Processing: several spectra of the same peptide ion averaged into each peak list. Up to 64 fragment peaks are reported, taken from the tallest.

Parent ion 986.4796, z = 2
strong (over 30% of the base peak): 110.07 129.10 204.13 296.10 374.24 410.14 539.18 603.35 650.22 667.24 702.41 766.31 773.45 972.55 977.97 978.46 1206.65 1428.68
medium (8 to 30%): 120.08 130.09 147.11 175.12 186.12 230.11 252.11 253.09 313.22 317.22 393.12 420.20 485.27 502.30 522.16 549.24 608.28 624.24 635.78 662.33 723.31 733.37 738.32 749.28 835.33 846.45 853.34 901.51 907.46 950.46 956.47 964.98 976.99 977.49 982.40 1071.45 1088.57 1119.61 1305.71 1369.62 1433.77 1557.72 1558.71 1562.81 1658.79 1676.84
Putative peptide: (carb)-DHNEQVSFAQAVTQGLGK
How sure: secure
Runners-up: none
Molecular formula: C83H130N26O30
Intensity explained: 76%
Species: Escherichia coli
Residues whose order the peaks leave open: none
Annotation: imm(H) 110.07, imm(F) 120.08, y1-H2O 129.10, y1-NH3 130.09, y1 147.11, y2-H2O 186.12, y2 204.13, internal-TQ 230.11, internal-HN 252.11, b2 296.10, y3 317.22, y4 374.24, b3-NH3 393.12, b3 410.14, y5-NH3 485.27, y5 502.30, b4-NH3 522.16, b4 539.18, y6 603.35, b11²⁺ 635.78, b5-NH3 650.22, b5 667.24, y7 702.41, a6 738.32, b6-NH3 749.28, b6 766.31, y8 773.45, b7-H2O 835.33, b7 853.34, y9 901.51, y17²⁺ 907.46, y10 972.55, precursor-NH3²⁺ 977.97, b8-H2O 982.40, b9 1071.45, y11 1119.61, y12 1206.65, y13 1305.71, b12 1369.62, y14 1433.77, y15 1562.81, y16 1676.84

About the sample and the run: The sample material stems from Escherichia coli. Spectra were acquired by HCD fragmentation.